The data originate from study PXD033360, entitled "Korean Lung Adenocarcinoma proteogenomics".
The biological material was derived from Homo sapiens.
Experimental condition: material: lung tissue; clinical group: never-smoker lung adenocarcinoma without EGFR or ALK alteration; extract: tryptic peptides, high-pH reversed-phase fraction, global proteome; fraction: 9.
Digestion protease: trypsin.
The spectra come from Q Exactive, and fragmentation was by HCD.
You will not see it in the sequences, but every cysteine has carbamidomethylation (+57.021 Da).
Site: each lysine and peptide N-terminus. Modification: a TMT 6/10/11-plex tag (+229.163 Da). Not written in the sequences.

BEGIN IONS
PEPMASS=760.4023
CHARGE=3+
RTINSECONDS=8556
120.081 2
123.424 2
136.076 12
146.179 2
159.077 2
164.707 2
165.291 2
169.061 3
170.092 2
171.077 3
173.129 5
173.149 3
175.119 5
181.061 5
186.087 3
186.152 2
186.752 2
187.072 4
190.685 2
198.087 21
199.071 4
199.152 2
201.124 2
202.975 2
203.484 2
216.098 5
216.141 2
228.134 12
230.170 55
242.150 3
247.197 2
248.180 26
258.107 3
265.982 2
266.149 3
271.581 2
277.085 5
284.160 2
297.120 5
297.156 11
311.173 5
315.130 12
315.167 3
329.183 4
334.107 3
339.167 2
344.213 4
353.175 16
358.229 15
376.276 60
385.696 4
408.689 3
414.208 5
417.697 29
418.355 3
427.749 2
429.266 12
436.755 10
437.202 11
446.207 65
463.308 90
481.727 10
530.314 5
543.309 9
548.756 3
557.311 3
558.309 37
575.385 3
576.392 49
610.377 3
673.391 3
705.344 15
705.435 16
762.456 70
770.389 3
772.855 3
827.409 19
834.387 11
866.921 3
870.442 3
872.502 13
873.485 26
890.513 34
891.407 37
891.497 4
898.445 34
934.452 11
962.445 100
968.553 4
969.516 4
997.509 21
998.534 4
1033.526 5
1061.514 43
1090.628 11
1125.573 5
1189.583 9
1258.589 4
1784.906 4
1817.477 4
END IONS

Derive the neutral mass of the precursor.
2278.185 Da, obtained as 3 × (m/z − 1.00728).

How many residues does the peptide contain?
17 amino acid residues.

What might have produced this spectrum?
QAEM(ox)EGAVQSIQGELSK
Match probability: 0.99

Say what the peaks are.
- internal-EG-28, 159.08
- internal-EG-18, 169.06
- internal-SI-28, 173.13
- internal-QG, 186.09
- internal-EG, 187.07
- internal-QS-18, 198.09
- internal-SI, 201.12
- internal-QS, 216.10
- internal-VQ, 228.13
- cleaved tag, 230.17
- internal-IQ, 242.15
- internal-EGA, 258.11
- internal-EM(ox), 277.09
- internal-QGE-18, 297.12
- internal-VQS-18, 297.16
- internal-QSI-18, 311.17
- internal-QGE, 315.13
- internal-VQS, 315.17
- internal-QSI, 329.18
- internal-M(ox)EG, 334.11
- y4-18^2, 344.21
- b1, 358.23
- y1, 376.28
- b2, 429.27
- y6-18^2, 436.76
- y2, 463.31
- a3, 530.31
- b3, 558.31
- y3, 576.39
- b4, 705.34
- y4, 705.44
- y5, 762.46
- b5-64, 770.39
- b6-64, 827.41
- b5, 834.39
- y6-18, 872.50
- y6-17, 873.49
- y6, 890.51
- b6, 891.41
- b7-64, 898.45
- a7, 934.45
- b7, 962.45
- b8-64, 997.51
- b8, 1061.51
- y8, 1090.63
- b9-64, 1125.57
- b9, 1189.58
- b10-18, 1258.59

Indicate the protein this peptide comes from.
Caveolae-associated protein 1 (CAVIN1, Q6NZI2), residues 79 to 95.

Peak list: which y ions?
y1, y2, y3, y4, y5, y6 and y8.

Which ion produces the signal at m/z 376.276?
Assignment for m/z 376.276: y1, i.e. the last residue (K), charge 1+.

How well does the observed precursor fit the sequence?
With a calculated m/z of 760.4033, the error comes to -1.3 ppm.